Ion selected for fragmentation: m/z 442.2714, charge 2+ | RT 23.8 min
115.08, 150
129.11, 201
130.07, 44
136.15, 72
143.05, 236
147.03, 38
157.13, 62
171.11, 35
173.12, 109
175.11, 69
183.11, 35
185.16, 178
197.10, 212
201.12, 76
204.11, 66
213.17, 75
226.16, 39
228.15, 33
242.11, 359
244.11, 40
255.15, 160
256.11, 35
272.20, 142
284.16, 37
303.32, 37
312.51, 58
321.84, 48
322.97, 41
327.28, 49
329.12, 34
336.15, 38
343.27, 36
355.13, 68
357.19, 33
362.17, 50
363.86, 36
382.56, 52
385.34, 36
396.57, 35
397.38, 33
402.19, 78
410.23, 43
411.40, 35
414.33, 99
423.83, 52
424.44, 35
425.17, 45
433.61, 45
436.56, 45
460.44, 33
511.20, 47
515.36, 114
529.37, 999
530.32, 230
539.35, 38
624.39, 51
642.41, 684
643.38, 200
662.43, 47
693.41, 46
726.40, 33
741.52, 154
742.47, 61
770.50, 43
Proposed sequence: AAVLSGIPR (99%)
PTMs: none; Theoretical neutral mass: 882.5287 Da; Share of listed intensity explained: 56%; Cleavages seen: 6 of 8; From protein: Pyrroline-5-carboxylate reductase (proC, B8I2W3); Protein positions: 188-196; Species: Ruminiclostridium cellulolyticum; Precursor neutral mass: 882.528 Da; Termini: one end was not made by the enzyme; Order not fixed by the main ion series: S5-G6
Fragment assignments:
115.08, 150 <a(2)>
129.11, 201 <?>
130.07, 44 <?>
136.15, 72 <?>
143.05, 236 <b(2)>
147.03, 38 <?>
157.13, 62 <y(1)-H2O>
171.11, 35 <?>
173.12, 109 <?>
175.11, 69 <y(1)>
183.11, 35 <?>
185.16, 178 <?>
197.10, 212 <?>
201.12, 76 <?>
204.11, 66 <?>
213.17, 75 <?>
226.16, 39 <?>
228.15, 33 <?>
242.11, 359 <b(3)>
244.11, 40 <?>
255.15, 160 <y(2)-NH3>
256.11, 35 <?>
272.20, 142 <y(2)>
284.16, 37 <?>
303.32, 37 <?>
312.51, 58 <?>
321.84, 48 <?>
322.97, 41 <?>
327.28, 49 <a(4)>
329.12, 34 <?>
336.15, 38 <?>
343.27, 36 <?>
355.13, 68 <?>
357.19, 33 <?>
362.17, 50 <?>
363.86, 36 <?>
382.56, 52 <?>
385.34, 36 <y(3)>
396.57, 35 <?>
397.38, 33 <?>
402.19, 78 <?>
410.23, 43 <?>
411.40, 35 <?>
414.33, 99 <?>
423.83, 52 <?>
424.44, 35 <?>
425.17, 45 <?>
433.61, 45 <?>
436.56, 45 <?>
460.44, 33 <?>
511.20, 47 <?>
515.36, 114 <?>
529.37, 999 <y(5)>
530.32, 230 <y(5) 13C>
539.35, 38 <?>
624.39, 51 <y(6)-H2O>
642.41, 684 <y(6)>
643.38, 200 <y(6) 13C>
662.43, 47 <?>
693.41, 46 <?>
726.40, 33 <?>
741.52, 154 <y(7)>
742.47, 61 <y(7) 13C>
770.50, 43 <?>

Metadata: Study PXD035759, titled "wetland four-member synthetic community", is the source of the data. The protein sample was treated with trypsin for digestion. MS instrument: LTQ Orbitrap Elite | fragmentation: HCD. Fragments were measured at unit resolution, so match them within 0.5 m/z.